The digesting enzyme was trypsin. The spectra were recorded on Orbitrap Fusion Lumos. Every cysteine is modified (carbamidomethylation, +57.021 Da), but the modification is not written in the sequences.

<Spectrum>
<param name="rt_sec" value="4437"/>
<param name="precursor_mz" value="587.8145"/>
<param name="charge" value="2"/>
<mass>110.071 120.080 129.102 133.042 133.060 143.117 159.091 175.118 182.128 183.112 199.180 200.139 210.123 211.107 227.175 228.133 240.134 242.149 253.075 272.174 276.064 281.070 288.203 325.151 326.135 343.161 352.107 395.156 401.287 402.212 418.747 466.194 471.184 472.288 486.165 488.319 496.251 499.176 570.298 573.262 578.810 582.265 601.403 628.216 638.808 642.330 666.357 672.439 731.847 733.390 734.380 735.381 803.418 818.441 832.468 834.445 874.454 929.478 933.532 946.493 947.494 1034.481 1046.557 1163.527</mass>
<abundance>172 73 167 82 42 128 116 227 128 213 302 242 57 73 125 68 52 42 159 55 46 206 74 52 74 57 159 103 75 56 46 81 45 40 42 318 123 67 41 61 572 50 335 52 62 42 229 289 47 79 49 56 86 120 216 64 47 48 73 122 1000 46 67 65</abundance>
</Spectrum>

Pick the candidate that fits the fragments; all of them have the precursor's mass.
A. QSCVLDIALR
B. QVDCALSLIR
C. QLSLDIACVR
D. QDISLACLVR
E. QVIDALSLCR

B - QVDCALSLIR.

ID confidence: near certain, 99%
Fragment assignments:
imm C(cam)	133.04
y1	175.12
int LI-CO	199.18
a2	200.14
b2-H2O	210.12
b2-NH3	211.11
int LI	227.18
b2	228.13
int DC	276.06
y2	288.20
b3-H2O	325.15
b3-NH3	326.14
b3	343.16
y3	401.29
b4-NH3	486.17
y4	488.32
precursor-H2O(2+)	578.81
y5	601.40
y6	672.44
y7	832.47
y8-H2O	929.48
y8	947.49
y9	1046.56